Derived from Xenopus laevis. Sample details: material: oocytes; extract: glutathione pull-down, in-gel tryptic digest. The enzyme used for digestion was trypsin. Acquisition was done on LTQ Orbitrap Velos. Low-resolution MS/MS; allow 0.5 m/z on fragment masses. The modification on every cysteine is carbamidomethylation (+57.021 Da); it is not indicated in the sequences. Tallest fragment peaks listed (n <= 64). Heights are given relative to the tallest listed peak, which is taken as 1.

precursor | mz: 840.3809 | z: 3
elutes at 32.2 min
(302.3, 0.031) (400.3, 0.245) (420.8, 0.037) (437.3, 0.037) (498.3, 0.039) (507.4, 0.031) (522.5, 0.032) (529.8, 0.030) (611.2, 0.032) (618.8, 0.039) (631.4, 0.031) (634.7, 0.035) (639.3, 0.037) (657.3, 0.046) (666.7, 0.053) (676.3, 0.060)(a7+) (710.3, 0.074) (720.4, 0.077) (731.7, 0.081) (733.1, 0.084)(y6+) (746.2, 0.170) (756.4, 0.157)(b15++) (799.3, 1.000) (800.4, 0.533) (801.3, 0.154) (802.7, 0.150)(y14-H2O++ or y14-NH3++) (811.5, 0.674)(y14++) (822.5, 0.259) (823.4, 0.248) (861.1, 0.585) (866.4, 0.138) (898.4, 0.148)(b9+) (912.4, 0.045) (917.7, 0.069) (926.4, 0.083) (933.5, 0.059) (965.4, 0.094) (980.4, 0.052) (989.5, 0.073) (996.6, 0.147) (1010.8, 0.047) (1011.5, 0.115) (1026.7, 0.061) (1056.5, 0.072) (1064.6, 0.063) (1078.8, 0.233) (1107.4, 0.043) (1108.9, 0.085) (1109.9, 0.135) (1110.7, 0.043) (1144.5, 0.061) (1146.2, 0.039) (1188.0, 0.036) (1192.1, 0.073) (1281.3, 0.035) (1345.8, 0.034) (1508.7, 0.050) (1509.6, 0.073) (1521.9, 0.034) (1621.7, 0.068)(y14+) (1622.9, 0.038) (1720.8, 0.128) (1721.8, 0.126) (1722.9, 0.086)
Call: ISSM(+15.99)APTPPQGEIDADCMDVNVR, 0.45